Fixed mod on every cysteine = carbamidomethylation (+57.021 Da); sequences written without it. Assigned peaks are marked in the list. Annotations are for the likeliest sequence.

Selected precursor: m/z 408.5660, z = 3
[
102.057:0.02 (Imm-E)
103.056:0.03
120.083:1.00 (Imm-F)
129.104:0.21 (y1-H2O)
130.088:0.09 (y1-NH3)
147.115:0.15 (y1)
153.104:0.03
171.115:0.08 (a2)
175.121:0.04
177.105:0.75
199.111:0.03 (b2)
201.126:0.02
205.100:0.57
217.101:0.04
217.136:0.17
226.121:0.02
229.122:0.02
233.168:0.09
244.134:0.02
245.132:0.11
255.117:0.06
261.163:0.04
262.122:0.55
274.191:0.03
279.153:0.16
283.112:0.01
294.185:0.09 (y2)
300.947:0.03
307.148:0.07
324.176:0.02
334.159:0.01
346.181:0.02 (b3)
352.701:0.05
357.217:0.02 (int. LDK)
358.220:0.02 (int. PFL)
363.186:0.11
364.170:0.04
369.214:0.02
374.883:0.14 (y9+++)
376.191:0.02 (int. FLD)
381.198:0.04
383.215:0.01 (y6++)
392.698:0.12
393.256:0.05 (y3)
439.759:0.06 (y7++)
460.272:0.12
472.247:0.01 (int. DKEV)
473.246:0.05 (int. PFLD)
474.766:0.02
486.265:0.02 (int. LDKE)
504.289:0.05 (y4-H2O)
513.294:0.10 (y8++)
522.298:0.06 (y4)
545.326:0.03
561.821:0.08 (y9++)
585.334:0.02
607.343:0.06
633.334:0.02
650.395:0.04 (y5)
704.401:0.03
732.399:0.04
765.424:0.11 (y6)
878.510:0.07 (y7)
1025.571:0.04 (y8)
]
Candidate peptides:
* TPFLDKEVFK | 99%
Mods: none
Mass error: +13.4 ppm
Explained intensity: 42%
Bonds covered: 9 of 9
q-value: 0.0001
Measured neutral mass: 1222.676 Da

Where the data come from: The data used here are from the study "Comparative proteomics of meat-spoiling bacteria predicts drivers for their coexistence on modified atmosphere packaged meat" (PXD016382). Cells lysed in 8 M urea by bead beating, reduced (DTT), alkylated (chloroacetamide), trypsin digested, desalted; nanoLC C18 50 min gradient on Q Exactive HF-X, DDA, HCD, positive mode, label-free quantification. Digestion was done with trypsin. Fragmentation was carried out by HCD, with Q Exactive HF-X as the instrument.